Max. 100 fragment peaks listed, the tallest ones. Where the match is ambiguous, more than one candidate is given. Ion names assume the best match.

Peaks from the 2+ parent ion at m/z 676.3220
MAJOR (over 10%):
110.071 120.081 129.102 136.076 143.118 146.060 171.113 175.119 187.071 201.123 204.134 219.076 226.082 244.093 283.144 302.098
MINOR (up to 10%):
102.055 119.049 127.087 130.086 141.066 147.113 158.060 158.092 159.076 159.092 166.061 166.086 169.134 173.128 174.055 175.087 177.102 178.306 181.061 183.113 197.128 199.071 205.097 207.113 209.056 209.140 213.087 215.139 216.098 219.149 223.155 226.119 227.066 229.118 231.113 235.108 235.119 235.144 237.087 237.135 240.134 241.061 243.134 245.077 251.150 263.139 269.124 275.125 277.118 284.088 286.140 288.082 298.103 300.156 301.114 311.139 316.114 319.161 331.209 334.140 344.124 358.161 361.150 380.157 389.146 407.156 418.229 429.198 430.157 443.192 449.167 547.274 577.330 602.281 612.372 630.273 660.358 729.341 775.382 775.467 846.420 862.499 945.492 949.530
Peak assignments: y_1-NH3 = 158.092, y_1 = 175.119, b_3 = 288.082, y_5 = 577.330, y_7 = 775.467, y_8 = 862.499, y_9 = 949.530
Assignment: DGDDSSVVSTLTR (confidence 0.90)
Mods: none
Matched intensity: 6%
Cleavages seen: 6 of 12
Taxon: Scylla paramamosain
Measured neutral mass: 1350.629 Da

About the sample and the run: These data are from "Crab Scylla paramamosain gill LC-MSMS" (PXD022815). Material from Scylla paramamosain was analysed. Label-free proteomics of mud crab gills to study responses to low (5 ppt) and high (33 ppt) salinity compared with 25 ppt control, after 6 hours and 10 days of exposure. Three individuals per group were sampled. The digestion used trypsin. Spectra from Orbitrap Fusion Lumos, fragmentation method HCD.